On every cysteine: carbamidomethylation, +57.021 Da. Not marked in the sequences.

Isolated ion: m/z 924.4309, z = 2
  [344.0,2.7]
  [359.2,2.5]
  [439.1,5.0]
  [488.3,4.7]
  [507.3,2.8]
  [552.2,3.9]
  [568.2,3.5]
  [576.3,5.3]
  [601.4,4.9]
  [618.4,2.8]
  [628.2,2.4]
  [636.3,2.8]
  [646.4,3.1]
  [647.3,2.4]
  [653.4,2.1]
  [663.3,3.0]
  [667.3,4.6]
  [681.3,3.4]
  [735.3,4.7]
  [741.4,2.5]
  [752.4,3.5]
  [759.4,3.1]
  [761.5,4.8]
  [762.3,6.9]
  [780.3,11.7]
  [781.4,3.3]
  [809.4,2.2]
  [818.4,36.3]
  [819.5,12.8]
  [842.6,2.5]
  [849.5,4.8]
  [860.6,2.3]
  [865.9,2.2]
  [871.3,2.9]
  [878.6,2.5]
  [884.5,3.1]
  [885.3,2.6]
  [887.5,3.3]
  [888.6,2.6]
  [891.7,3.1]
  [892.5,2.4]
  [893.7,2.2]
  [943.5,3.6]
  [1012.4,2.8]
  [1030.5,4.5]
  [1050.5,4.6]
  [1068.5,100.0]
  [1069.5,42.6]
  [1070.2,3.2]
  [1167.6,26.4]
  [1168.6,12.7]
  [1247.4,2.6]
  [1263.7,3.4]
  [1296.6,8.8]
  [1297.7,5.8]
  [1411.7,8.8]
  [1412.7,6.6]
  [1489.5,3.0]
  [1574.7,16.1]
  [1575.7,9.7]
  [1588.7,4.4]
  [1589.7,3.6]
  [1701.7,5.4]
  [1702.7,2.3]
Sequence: LCYDEVYSGCLEVLK
Certainty: 99%
Mods: only the fixed ones | Calculated mass: 1846.8481 Da | Backbone bonds with an ion: 13 of 14 | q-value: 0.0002 | Protein match: Flagellar calcium-binding protein (TCDM_08082, V5D941) | Protein positions: 65-79
Matched peaks:
359.2: y3
488.3: y4
552.2: b4
601.4: y5
653.4: a5
663.3: b5-H2O
681.3: b5
752.4: a6
761.5: y6
762.3: b6-H2O
780.3: b6
781.4: b6 iso1
818.4: y7
819.5: y7 iso1
887.5: y8-H2O
943.5: b7
1012.4: b8-H2O
1030.5: b8
1050.5: y9-H2O
1068.5: y9
1069.5: y9 iso1
1167.6: y10
1168.6: y10 iso1
1247.4: b10
1296.6: y11
1297.7: y11 iso1
1411.7: y12
1412.7: y12 iso1
1489.5: b12
1574.7: y13
1575.7: y13 iso1
1588.7: b13
1589.7: b13 iso1
1701.7: b14
1702.7: b14 iso1

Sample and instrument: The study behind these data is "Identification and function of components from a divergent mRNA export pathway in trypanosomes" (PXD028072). The sample comes from Trypanosoma cruzi Dm28c. Conditions of this sample: strain: Dm28c; genotype: wild type. Protein digestion was performed with trypsin. Data acquired on LTQ Orbitrap XL ETD. Expect fragment mass errors of up to 0.5 m/z.